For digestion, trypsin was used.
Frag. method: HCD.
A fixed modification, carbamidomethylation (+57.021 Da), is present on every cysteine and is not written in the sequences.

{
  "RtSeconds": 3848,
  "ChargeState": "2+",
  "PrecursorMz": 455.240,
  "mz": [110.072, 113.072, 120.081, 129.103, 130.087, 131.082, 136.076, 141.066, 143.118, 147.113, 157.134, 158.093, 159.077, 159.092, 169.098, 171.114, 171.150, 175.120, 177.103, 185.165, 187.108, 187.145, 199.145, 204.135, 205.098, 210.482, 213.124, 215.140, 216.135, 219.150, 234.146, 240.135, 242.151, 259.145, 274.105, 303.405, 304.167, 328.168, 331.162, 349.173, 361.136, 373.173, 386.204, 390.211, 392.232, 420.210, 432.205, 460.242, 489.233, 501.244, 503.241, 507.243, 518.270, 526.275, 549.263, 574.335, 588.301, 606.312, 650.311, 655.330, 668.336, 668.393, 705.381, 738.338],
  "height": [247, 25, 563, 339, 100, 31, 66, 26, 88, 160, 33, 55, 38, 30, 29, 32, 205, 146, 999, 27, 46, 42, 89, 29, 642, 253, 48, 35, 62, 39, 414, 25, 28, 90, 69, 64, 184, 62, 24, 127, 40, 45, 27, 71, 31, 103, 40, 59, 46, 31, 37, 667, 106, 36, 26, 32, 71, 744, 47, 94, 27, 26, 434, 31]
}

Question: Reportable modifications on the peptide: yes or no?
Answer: Nope.

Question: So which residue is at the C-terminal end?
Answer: K = lysine.

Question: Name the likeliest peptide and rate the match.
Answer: GFVVSADSK [0.99]

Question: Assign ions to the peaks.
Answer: Imm-F = 120.081 | y(1)-18 = 129.103 | y(1)-17 = 130.087 | int. SA-28 = 131.082 | int. SA-18 = 141.066 | y(1) = 147.113 | int. SA = 159.077 | int. VS-18 = 169.098 | int. VV-28 = 171.150 | a(2) = 177.103 | int. VS = 187.108 | int. VV = 199.145 | b(2) = 205.098 | y(2)-18 = 216.135 | y(2) = 234.146 | int. SAD = 274.105 | b(3) = 304.167 | y(3)-18 = 331.162 | y(3) = 349.173 | int. SADS = 361.136 | int. VSAD = 373.173 | y(4) = 420.210 | y(5)-18 = 489.233 | y(5) = 507.243 | y(6)-18 = 588.301 | y(6) = 606.312 | y(7) = 705.381

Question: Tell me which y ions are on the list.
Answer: y1, y2, y3, y4, y5, y6 and y7.

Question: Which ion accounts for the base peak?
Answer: The signal at m/z 177.103 is annotated a(2): the first 2 residues (GF), charge 1+, minus CO.